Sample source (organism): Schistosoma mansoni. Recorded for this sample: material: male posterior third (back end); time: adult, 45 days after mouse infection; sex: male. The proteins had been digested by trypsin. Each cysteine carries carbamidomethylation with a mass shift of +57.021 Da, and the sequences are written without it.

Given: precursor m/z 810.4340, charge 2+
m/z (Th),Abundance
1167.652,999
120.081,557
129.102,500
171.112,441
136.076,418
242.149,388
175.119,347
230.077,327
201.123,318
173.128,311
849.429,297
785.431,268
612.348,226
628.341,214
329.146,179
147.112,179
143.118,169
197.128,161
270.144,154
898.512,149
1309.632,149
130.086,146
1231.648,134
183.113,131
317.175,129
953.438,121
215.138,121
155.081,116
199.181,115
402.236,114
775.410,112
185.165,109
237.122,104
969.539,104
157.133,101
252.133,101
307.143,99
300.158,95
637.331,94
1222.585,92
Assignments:
175.119: y1 +R
849.429: y7
1231.648: y11
171.112: b2 +GI
242.149: b3 +A
898.512: y8-CH4SO
1167.652: y11-CH4SO
143.118: a2
252.133: int PTA-H2O
270.144: int PTA
120.081: immonium F
Candidates, best first: {"GIAFPTAISVNNM[Oxidation]IR": "90%"}
Molecular formula: C71H118N20O21S | Theoretical neutral mass: 1618.8501 Da | Error: +2.1 ppm | Explained intensity: 42% | Bond coverage: 5 of 14 | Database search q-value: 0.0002 | Species: Schistosoma mansoni | Residues whose order the peaks leave open: G1-I2, P5-I8, S9-I14